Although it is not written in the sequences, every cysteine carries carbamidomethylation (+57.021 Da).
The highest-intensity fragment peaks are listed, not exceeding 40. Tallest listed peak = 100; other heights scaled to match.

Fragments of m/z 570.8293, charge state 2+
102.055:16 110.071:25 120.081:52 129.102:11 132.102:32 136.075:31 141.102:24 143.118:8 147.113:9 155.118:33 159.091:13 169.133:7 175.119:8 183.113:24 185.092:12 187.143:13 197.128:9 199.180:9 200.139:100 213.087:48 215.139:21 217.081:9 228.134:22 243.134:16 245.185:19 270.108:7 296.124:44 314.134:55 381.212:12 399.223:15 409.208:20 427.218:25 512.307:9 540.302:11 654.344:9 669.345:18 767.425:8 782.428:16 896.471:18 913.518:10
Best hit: NIPDTLIELI, near certain, 99%
Modified residues: none; Molecular formula: C52H89N11O17; Backbone bonds with an ion: 5 of 9; Species: Brugia malayi; Residues whose order the peaks leave open: N1-I2, P3-L6
Peak annotations: [(132.102, "y1"), (245.185, "y2"), (913.518, "y8"), (228.134, "b2"), (654.344, "b6"), (767.425, "b7"), (896.471, "b8"), (200.139, "a2"), (296.124, "int. PDT-H2O"), (314.134, "int. PDT"), (427.218, "int. IPDT"), (540.302, "int. PDTLI"), (669.345, "int. PDTLIE"), (102.055, "E immonium")]

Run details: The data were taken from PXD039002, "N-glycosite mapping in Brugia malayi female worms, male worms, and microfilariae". Biological source: Brugia malayi. Recorded for this sample: material: microfilariae; time: microfilariae; treatment: PNGase F deglycosylation in 18O water; extract: total tryptic peptides (no enrichment). Peptides were produced with trypsin as the protease. Tandem mass spectra were obtained on Q Exactive by means of HCD fragmentation.